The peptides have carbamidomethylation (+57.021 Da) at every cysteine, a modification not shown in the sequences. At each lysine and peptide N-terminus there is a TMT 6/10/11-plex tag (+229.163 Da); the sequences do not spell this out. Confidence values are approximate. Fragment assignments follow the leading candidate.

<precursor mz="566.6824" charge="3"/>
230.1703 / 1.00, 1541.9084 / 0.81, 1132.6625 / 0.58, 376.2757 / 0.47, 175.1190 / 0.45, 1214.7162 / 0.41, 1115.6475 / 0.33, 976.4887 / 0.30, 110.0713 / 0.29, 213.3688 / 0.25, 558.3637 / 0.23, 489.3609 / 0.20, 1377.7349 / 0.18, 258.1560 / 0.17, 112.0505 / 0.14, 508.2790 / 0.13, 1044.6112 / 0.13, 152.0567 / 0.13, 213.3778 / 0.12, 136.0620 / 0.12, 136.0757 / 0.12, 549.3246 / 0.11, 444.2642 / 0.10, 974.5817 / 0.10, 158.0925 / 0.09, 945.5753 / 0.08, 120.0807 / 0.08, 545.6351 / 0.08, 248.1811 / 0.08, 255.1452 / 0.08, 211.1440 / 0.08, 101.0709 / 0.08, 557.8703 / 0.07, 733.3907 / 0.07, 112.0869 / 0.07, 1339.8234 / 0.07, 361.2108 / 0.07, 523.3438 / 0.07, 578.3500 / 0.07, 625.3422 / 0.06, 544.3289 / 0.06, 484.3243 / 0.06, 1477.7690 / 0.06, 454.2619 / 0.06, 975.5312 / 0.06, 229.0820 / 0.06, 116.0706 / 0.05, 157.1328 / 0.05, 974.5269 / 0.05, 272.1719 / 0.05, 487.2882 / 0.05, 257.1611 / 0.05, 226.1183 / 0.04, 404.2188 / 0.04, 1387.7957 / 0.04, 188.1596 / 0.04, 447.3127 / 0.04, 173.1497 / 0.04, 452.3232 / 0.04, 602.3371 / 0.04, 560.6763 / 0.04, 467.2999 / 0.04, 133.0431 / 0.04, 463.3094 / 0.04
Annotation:
mz,ion
175.1190,y1
484.3243,y4
1339.8234,y10
487.2882,b4^2+
1044.6112,b5
1115.6475,b6
1214.7162,b7
158.0925,y1-NH3
257.1611,y2-NH3
467.2999,y4-NH3
549.3246,b6-H2O^2+
560.6763,precursor-H2O^3+
101.0709,Imm-Q
112.0869,Imm-R-NH3
230.1703,intact tag
Putative peptide: EKQEAAVPLVR
Assignment confidence: 99%
Close rivals: -
Mods: only the fixed ones | Elemental formula: C70[13C]8H134N18[15N]2O21 | Calculated mass: 1697.0241 Da | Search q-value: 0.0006 | From protein: Ras GTPase-activating protein 3 (RASA3, Q14644) | Location: 330-340 | Neutral mass: 1697.025 Da | Residues whose order the peaks leave open: K2-E4, P8-V10

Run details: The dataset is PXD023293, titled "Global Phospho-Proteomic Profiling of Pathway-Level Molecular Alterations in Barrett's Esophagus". In terms of species, the sample is from Homo sapiens. The sample: material: esophageal biopsy; multiplexed: Barrett's esophagus, paired adjacent normal and non-Barrett's control biopsies. Digest: trypsin. MS used: Q Exactive HF-X. Fragments with a clear isotope pattern were recalculated as singly charged ions.